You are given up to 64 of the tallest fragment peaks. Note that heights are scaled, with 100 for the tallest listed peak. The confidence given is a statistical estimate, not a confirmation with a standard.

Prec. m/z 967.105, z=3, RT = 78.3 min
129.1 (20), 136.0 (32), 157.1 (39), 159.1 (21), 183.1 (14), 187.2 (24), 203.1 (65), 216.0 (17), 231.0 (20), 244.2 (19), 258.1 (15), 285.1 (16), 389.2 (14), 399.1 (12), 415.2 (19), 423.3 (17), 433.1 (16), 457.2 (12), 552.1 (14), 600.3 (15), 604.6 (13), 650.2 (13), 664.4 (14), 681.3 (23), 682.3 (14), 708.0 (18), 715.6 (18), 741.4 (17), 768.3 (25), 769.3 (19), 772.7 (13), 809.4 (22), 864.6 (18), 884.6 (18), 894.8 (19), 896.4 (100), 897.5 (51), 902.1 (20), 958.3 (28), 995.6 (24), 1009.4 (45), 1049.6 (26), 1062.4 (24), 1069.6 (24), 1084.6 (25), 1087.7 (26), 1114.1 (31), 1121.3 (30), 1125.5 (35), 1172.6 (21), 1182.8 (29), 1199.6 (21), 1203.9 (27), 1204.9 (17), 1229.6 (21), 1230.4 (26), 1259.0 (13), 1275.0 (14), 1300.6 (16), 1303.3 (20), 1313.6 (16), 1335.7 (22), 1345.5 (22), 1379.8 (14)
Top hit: MVDSVFKNYDLDQDGYISQEEFEK (almost certain)
Mods: none
Calculated monoisotopic mass: 2898.2906 Da
Share of listed intensity explained: 39%
Bond coverage: 12 of 23
Neutral mass: 2898.293 Da
Order taken from the database: M1-V2, D3-S4, V5-Y9, L11-D14, F22-K24
Marked peaks: y1-H2O at 129.1 | imm(Y) at 136.0 | a2 at 203.1 | b2 at 231.0 | y2-H2O at 258.1 | b4-H2O at 415.2 | y3 at 423.3 | b4 at 433.1 | y4 at 552.1 | b10²⁺ at 600.3 | y5 at 681.3 | y6 at 809.4 | b15²⁺ at 864.6 | y7 at 896.4 | y7 M+1 at 897.5 | y8 at 1009.4 | b9 at 1084.6 | y9 at 1172.6 | b10 at 1199.6 | y10 at 1229.6

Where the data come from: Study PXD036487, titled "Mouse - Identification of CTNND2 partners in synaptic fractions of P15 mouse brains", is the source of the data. The sample comes from Mus musculus. Conditions of this sample: strain: Swiss; material: brain synaptic membrane fraction; time: postnatal day 15. enzyme=trypsin. Measured on Orbitrap Fusion (HCD). Fragments were measured at unit resolution, so match them within 0.5 m/z.